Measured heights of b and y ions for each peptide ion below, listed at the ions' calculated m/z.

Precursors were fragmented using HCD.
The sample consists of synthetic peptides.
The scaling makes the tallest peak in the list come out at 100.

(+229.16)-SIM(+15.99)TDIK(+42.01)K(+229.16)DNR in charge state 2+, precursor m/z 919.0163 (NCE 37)
mass=175.1190;height=24[y1]  mass=289.1619;height=100[y2]  mass=317.2022;height=51[b1]  mass=404.1888;height=6[y3]  mass=430.2863;height=22[b2]
mass=522.8218;height=17[y6(2+)]  mass=580.3353;height=8[y7(2+)]  mass=761.4467;height=7[y4]  mass=931.5522;height=9[y5]  mass=1044.6364;height=45[y6]
mass=1159.6632;height=20[y7]  mass=1260.7109;height=9[y8]

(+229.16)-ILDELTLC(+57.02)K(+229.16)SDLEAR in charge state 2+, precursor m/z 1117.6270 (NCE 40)
mass=175.1190;height=39[y1]  mass=246.1561;height=67[y2]  mass=343.2543;height=88[b1]  mass=375.1987;height=6[y3]  mass=456.3383;height=32[b2]
mass=488.2827;height=100[y4]  mass=571.3653;height=95[b3]  mass=603.3097;height=8[y5]  mass=604.3188;height=4[y8(2+)]  mass=660.8608;height=2[y9(2+)]
mass=690.3417;height=9[y6]  mass=700.4079;height=52[b4]  mass=711.3846;height=3[y10(2+)]  mass=767.9266;height=2[y11(2+)]  mass=772.9598;height=2[b9(2+)]
mass=813.4919;height=23[b5]  mass=816.4758;height=2[b10(2+)]  mass=832.4479;height=9[y12(2+)]  mass=873.9893;height=16[b11(2+)]  mass=914.5396;height=17[b6]
mass=930.5312;height=3[b12(2+)]  mass=946.5035;height=4[y14(2+)]  mass=995.0526;height=5[b13(2+)]  mass=1027.6237;height=7[b7]  mass=1030.5712;height=10[b14(2+)]
mass=1047.5996;height=15[y7]  mass=1187.6543;height=5[b8]  mass=1207.6302;height=12[y8]  mass=1320.7144;height=10[y9]  mass=1421.7620;height=13[y10]
mass=1534.8461;height=9[y11]  mass=1544.9122;height=3[b9]  mass=1663.8887;height=18[y12]  mass=1746.9712;height=4[b11]  mass=1778.9155;height=6[y13]
mass=1891.9996;height=7[y14]

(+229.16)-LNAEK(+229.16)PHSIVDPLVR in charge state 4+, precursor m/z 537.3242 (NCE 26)
mass=175.1190;height=5[y1]  mass=242.6657;height=3[y4(2+)]  mass=416.9203;height=22[b7(3+)]  mass=445.9310;height=39[b8(3+)]  mass=483.6257;height=20[b9(3+)]
mass=484.3242;height=65[y4]  mass=497.3066;height=9[y11(3+)]  mass=507.8210;height=41[b5(2+)]  mass=516.6485;height=15[b10(3+)]  mass=518.3009;height=3[y9(2+)]
mass=528.3343;height=2[b3]  mass=554.9908;height=100[b11(3+)]  mass=556.3474;height=3[b6(2+)]  mass=566.8273;height=6[y10(2+)]  mass=587.3417;height=4[b12(3+)]
mass=599.3511;height=15[y5]  mass=624.8769;height=19[b7(2+)]  mass=625.0364;height=4[b13(3+)]  mass=657.3769;height=7[b4]  mass=658.0593;height=1[b14(3+)]
mass=668.3929;height=4[b8(2+)]  mass=698.4196;height=24[y6]  mass=724.9349;height=2[b9(2+)]  mass=774.4691;height=1[b10(2+)]  mass=811.5036;height=9[y7]
mass=831.9826;height=3[b11(2+)]  mass=898.5356;height=11[y8]  mass=937.0510;height=1[b13(2+)]  mass=1035.5946;height=2[y9]

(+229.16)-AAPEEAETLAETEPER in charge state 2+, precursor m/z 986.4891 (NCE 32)
mass=175.1190;height=24[y1]  mass=301.2073;height=68[b1]  mass=372.2444;height=100[b2]  mass=401.2143;height=48[y3]  mass=469.2972;height=2[b3]
mass=530.2569;height=5[y4]  mass=598.3398;height=12[b4]  mass=631.3046;height=21[y5]  mass=727.3824;height=15[b5]  mass=752.3441;height=1[y13(2+)]
mass=760.3472;height=5[y6]  mass=798.4195;height=7[b6]  mass=800.8705;height=3[y14(2+)]  mass=831.3843;height=9[y7]  mass=836.3890;height=2[y15(2+)]
mass=927.4621;height=12[b7]  mass=944.4683;height=6[y8]  mass=1028.5098;height=8[b8]  mass=1045.5160;height=12[y9]  mass=1141.5939;height=6[b9]
mass=1174.5586;height=5[y10]  mass=1212.6310;height=6[b10]  mass=1245.5957;height=12[y11]  mass=1341.6736;height=7[b11]  mass=1374.6383;height=7[y12]
mass=1442.7212;height=3[b12]  mass=1503.6809;height=3[y13]  mass=1571.7638;height=7[b13]  mass=1600.7336;height=44[y14]  mass=1671.7708;height=13[y15]
mass=1797.8591;height=3[b15]

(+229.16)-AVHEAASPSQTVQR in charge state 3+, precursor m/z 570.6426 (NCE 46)
mass=175.1190;height=39[y1]  mass=269.1710;height=61[b3(2+)]  mass=301.2073;height=54[b1]  mass=303.1775;height=3[y2]  mass=333.6923;height=48[b4(2+)]
mass=369.2108;height=21[b5(2+)]  mass=400.2757;height=100[b2]  mass=402.2459;height=4[y3]  mass=503.2936;height=8[y4]  mass=537.3347;height=38[b3]
mass=631.3522;height=5[y5]  mass=666.3773;height=10[b4]  mass=718.3842;height=17[y6]  mass=737.4144;height=6[b5]  mass=815.4370;height=20[y7]
mass=902.4690;height=7[y8]  mass=973.5061;height=3[y9]

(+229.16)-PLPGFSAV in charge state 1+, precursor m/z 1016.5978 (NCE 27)
mass=327.2230;height=2[b1]  mass=440.3070;height=100[b2]  mass=537.3598;height=2[b3]  mass=577.2980;height=27[y6]  mass=594.3813;height=6[b4]
mass=741.4497;height=21[b5]  mass=828.4817;height=15[b6]  mass=899.5188;height=32[b7]

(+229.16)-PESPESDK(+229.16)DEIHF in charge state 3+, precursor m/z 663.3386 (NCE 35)
mass=303.1452;height=31[y2]  mass=416.2292;height=3[y3]  mass=456.2656;height=7[b2]  mass=509.2820;height=2[y6(2+)]  mass=543.2976;height=12[b3]
mass=545.2719;height=1[y4]  mass=610.3115;height=2[y8(2+)]  mass=664.8585;height=4[b8(2+)]  mass=722.3720;height=33[b9(2+)]  mass=723.3591;height=4[y10(2+)]
mass=766.8751;height=1[y11(2+)]  mass=769.3929;height=6[b5]  mass=786.8933;height=100[b10(2+)]  mass=843.4354;height=54[b11(2+)]  mass=971.4519;height=7[b7]

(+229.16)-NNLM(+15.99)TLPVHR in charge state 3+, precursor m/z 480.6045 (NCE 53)
mass=175.1190;height=37[y1]  mass=254.6532;height=2[y4(2+)]  mass=312.1779;height=10[y2]  mass=344.2131;height=43[b1]  mass=411.2463;height=7[y3]
mass=458.2561;height=100[b2]  mass=508.2990;height=20[y4]  mass=571.3401;height=22[b3]  mass=621.3831;height=1[y5]  mass=718.3755;height=2[b4]
mass=722.4308;height=1[y6]

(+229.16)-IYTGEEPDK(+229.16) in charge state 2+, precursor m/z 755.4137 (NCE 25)
mass=343.2543;height=52[b1]  mass=376.2757;height=100[y1]  mass=491.3027;height=1[y2]  mass=506.3176;height=22[b2]  mass=584.2902;height=2[y8(2+)]
mass=588.3555;height=55[y3]  mass=607.3653;height=16[b3]  mass=664.3867;height=5[b4]  mass=717.3980;height=17[y4]  mass=793.4293;height=19[b5]
mass=846.4406;height=3[y5]  mass=903.4621;height=18[y6]  mass=922.4719;height=43[b6]  mass=1004.5098;height=20[y7]  mass=1019.5247;height=1[b7]
mass=1134.5516;height=64[b8]  mass=1167.5731;height=39[y8]

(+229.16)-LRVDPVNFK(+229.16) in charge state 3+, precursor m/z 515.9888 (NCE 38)
mass=250.1813;height=4[b2(2+)]  mass=357.2290;height=100[b4(2+)]  mass=376.2757;height=6[y1]  mass=405.7554;height=2[b5(2+)]  mass=512.3110;height=2[b7(2+)]
mass=523.3442;height=4[y2]  mass=637.3871;height=8[y3]  mass=713.4507;height=2[b4]  mass=833.5082;height=15[y5]

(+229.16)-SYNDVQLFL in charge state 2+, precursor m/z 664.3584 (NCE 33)
mass=132.1019;height=2[y1]  mass=279.1703;height=35[y2]  mass=317.2022;height=2[b1]  mass=392.2544;height=2[y3]  mass=480.2656;height=4[b2]
mass=594.3085;height=7[b3]  mass=709.3354;height=100[b4]  mass=808.4039;height=55[b5]  mass=936.4624;height=99[b6]  mass=1049.5465;height=36[b7]

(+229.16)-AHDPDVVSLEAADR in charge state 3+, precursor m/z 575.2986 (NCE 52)
mass=175.1190;height=68[y1]  mass=219.6367;height=81[b2(2+)]  mass=277.1502;height=83[b3(2+)]  mass=290.1459;height=5[y2]  mass=301.2073;height=77[b1]
mass=325.6766;height=11[b4(2+)]  mass=361.1830;height=7[y3]  mass=383.1901;height=57[b5(2+)]  mass=432.2201;height=22[y4]  mass=432.7243;height=1[b6(2+)]
mass=438.2662;height=51[b2]  mass=553.2932;height=100[b3]  mass=561.2627;height=8[y5]  mass=674.3468;height=4[y6]  mass=761.3788;height=10[y7]
mass=765.3729;height=14[b5]  mass=860.4472;height=2[y8]